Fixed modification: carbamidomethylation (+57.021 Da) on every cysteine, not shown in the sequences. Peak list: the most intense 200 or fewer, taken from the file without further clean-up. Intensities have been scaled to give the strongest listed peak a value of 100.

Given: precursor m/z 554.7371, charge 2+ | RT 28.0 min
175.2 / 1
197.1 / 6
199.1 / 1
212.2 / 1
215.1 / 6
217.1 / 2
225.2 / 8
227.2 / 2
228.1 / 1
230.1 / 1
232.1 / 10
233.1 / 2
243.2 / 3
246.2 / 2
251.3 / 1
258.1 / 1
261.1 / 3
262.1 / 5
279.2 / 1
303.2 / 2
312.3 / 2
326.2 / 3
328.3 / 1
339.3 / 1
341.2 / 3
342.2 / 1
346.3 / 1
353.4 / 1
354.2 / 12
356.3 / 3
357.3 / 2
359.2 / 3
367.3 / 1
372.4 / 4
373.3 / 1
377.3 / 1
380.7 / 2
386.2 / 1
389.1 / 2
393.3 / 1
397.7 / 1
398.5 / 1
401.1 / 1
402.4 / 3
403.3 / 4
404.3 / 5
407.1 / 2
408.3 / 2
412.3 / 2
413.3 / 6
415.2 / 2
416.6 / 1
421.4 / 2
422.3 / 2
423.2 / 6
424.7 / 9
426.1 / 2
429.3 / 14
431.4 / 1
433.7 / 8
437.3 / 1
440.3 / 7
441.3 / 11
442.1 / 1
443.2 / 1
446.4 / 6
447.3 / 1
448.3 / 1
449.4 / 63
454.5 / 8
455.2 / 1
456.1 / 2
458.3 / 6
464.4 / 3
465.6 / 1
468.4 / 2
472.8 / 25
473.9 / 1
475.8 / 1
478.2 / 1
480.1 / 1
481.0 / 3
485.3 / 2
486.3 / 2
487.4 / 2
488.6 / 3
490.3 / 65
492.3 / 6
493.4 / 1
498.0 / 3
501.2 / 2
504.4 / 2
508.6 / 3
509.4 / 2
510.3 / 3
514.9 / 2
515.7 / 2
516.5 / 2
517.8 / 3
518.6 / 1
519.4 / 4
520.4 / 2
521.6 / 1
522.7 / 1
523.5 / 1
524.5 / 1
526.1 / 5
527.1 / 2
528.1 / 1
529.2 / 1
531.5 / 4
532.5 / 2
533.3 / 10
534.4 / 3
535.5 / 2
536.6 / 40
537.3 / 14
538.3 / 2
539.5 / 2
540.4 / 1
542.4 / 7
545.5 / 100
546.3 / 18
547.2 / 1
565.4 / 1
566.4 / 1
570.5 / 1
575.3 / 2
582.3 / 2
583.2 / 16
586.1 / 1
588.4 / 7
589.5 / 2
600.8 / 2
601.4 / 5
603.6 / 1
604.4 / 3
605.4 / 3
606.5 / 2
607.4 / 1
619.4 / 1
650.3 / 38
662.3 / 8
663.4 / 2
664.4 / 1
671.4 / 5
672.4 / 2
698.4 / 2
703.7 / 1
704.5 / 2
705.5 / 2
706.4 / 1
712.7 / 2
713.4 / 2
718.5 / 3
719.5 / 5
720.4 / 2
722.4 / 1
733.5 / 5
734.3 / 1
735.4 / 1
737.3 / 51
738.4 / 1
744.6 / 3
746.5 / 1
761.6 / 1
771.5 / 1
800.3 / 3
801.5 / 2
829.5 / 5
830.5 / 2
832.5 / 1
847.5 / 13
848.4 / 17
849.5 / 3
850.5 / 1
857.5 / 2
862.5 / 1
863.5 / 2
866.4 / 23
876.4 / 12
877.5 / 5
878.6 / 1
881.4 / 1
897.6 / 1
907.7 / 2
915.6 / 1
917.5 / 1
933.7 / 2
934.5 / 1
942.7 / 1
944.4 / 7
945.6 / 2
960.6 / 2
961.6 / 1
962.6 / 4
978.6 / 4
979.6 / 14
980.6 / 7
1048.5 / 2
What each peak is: 215.1 = a2, 225.2 = b2-H2O, 243.2 = b2, 262.1 = y2, 354.2 = b3-H2O, 372.4 = b3, 373.3 = b3 iso1, 433.7 = y7^2+, 441.3 = b4-H2O, 442.1 = b4-H2O iso1, 490.3 = y4, 545.5 = precursor-H2O^2+, 650.3 = y5, 737.3 = y6, 738.4 = y6 iso1, 829.5 = b7-H2O, 830.5 = b7-H2O iso1, 847.5 = b7, 848.4 = y7-H2O, 866.4 = y7, 944.4 = b8-H2O, 945.6 = b8-H2O iso1, 979.6 = y8, 980.6 = y8 iso1
Best match: EIESCPMDK - almost certain
Modified residues: only the fixed ones
Elemental formula: C44H73N11O18S2
Calculated mass: 1107.4576 Da
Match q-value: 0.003
Protein: Zinc-specific metallo-regulatory protein (zur, P54479)
Location: 103-111
Neutral mass: 1107.460 Da

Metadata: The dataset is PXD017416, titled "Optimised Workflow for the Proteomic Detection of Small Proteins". Sample: Bacillus subtilis subsp. subtilis str. 168. Recorded for this sample: strain: 168 trp+; material: cells; extract: trypsin digest; method: LTQ Orbitrap Elite, CID. The peptides come from proteins digested with trypsin. Fragmentation used: CID. Expect fragment mass errors of up to 0.5 m/z.